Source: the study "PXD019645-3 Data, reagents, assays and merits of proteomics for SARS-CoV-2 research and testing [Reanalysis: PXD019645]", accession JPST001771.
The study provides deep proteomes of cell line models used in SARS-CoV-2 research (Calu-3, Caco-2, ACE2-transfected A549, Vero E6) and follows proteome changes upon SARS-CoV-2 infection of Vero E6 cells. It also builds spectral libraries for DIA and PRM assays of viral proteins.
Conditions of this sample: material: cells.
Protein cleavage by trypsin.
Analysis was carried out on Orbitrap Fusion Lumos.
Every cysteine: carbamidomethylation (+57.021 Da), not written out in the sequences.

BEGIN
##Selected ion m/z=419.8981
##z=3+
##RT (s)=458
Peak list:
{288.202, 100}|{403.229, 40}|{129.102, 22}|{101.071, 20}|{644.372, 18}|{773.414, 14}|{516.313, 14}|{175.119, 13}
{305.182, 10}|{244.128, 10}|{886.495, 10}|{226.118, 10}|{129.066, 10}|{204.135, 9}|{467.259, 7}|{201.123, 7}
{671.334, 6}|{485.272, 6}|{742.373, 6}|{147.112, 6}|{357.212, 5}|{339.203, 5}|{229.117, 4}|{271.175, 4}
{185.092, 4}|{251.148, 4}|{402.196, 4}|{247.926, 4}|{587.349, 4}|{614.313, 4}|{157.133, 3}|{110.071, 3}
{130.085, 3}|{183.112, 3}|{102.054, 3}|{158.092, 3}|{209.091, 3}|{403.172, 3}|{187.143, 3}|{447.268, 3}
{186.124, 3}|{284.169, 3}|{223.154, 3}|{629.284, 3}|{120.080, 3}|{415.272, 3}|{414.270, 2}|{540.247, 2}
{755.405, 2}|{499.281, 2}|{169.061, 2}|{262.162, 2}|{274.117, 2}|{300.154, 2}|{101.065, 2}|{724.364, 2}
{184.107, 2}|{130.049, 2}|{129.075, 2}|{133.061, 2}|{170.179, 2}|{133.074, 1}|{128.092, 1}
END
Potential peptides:
* GADKIEGAIDIR 99%
Bond coverage: 9 of 11 | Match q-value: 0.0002 | Observed mass: 1256.672 Da
Fragment ions:
175.119 → y1
288.202 → y2
403.229 → y3
516.313 → y4
587.349 → y5
644.372 → y6
773.414 → y7
886.495 → y8
129.066 → b2
485.272 → b5
614.313 → b6
671.334 → b7
742.373 → b8
158.092 → y1-NH3
271.175 → y2-NH3
499.281 → y4-NH3
755.405 → y7-H2O
467.259 → b5-H2O
724.364 → b8-H2O
101.071 → a2
201.123 → int ID-CO
229.117 → int ID
244.128 → int DK
300.154 → int IEG
357.212 → int DKI
102.054 → immonium E